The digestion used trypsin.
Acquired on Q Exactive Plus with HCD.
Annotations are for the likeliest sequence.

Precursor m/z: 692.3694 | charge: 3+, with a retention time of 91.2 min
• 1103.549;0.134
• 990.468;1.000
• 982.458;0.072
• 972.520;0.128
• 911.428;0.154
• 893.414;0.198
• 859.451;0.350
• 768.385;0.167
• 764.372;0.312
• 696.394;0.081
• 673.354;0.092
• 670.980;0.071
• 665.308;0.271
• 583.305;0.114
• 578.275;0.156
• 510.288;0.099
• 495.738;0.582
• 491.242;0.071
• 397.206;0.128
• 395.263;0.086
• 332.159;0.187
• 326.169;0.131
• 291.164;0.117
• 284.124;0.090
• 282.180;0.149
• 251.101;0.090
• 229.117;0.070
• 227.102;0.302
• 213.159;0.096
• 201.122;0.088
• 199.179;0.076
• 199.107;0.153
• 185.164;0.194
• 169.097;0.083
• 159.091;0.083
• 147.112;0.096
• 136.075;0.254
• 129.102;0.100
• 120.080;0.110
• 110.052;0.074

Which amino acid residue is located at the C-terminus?
K, lysine.

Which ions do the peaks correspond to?
y(1): 147.112
y(3): 291.164
y(5): 491.242
y(6): 578.275
y(7): 665.308
y(8): 764.372
y(9): 893.414
y(10): 990.468
y(10)++: 495.738
y(11): 1103.549
b(2): 251.101
b(8): 859.451
y(1)-H2O: 129.102
b(3)-H2O: 332.159
b(6)-H2O: 673.354
PA internal: 169.097
VL-CO internal: 185.164
PE-CO internal: 199.107
LD-CO internal: 201.122
VL internal: 213.159
PE internal: 227.102
LD internal: 229.117
PAI internal: 282.180
DPA internal: 284.124
LDP internal: 326.169
PAIL internal: 395.263
LDPA internal: 397.206
immonium Y: 136.075

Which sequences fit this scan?
YSVLLDPAILPEVSSAESGK
How sure: 99%
Not ruled out: -